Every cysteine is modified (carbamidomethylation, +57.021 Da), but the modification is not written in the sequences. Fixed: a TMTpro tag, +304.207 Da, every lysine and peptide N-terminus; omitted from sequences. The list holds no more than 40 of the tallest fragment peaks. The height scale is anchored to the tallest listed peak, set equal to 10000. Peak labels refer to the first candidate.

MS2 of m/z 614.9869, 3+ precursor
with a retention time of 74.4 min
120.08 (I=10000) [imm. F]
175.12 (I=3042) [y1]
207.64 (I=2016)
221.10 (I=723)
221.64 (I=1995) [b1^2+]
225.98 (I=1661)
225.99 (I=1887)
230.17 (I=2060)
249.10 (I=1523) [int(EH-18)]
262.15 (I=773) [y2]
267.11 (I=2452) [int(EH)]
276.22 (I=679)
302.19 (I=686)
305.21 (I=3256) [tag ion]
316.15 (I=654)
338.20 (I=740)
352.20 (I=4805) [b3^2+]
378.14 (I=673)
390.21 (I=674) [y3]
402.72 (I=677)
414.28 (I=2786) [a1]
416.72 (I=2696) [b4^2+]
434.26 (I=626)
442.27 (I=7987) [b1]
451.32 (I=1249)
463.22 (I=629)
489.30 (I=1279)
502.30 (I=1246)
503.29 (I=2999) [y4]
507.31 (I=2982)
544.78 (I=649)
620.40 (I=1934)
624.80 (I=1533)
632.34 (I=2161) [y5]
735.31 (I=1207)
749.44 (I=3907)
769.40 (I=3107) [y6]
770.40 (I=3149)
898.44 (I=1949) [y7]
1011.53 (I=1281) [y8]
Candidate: HFNELEHELQSR
Posterior probability: 0.99
Modifications: only the fixed ones
Molecular formula: C74[13C]7H124N22[15N]2O25
Calculated monoisotopic mass: 1841.9345 Da
Matched intensity: 62%
Backbone bonds with an ion: 10 of 11
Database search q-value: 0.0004
Measured neutral mass: 1841.939 Da
Order taken from the database: F2-N3

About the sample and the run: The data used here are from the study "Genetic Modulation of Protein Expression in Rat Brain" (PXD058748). Sampled organism(s): Rattus norvegicus. Recorded for this sample: material: whole brain. Protein digestion was performed with trypsin. These are HCD spectra acquired on Orbitrap Fusion.